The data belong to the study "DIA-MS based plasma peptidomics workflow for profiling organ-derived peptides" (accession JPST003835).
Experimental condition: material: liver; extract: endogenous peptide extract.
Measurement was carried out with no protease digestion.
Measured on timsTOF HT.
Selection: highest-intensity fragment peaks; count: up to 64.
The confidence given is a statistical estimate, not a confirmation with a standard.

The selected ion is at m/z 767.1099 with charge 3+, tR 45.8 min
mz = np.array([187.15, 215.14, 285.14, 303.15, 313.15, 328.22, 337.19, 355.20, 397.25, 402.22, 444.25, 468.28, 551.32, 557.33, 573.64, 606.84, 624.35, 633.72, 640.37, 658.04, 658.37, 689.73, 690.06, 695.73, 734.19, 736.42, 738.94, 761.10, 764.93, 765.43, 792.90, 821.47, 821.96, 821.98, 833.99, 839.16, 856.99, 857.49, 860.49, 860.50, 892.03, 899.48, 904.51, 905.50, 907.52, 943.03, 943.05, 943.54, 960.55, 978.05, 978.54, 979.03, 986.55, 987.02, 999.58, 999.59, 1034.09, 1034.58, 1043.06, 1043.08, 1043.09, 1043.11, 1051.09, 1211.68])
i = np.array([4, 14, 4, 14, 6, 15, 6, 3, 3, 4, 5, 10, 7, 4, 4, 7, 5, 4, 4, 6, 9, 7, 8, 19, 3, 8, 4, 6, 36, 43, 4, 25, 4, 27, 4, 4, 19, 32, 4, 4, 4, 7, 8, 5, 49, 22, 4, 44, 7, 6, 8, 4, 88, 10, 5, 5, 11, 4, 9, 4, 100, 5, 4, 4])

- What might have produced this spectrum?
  {"TILSATALGFLAHKRGLFVHF": "high, 99%"}

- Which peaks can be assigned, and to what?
  y2	303.15
y10	1211.68
y12++	736.42
y13++	764.93
y14++	821.47
y15++	856.99
y16++	907.52
y17++	943.03
y18++	986.55
y18+++	658.04
y19++	1043.09
y19+++	695.73
b2	215.14
b3	328.22
b7	658.37
y2-H2O	285.14
y18-NH3++	978.05
y19-H2O++	1034.09
y19-NH3++	1034.58
b4-H2O	397.25
b5-H2O	468.28
b7-H2O	640.37
p-H2O+++	761.10
y13++ M+1	765.43
y14++ M+1	821.98
y15++ M+1	857.49
y17++ M+1	943.54
y18-NH3++ M+1	978.54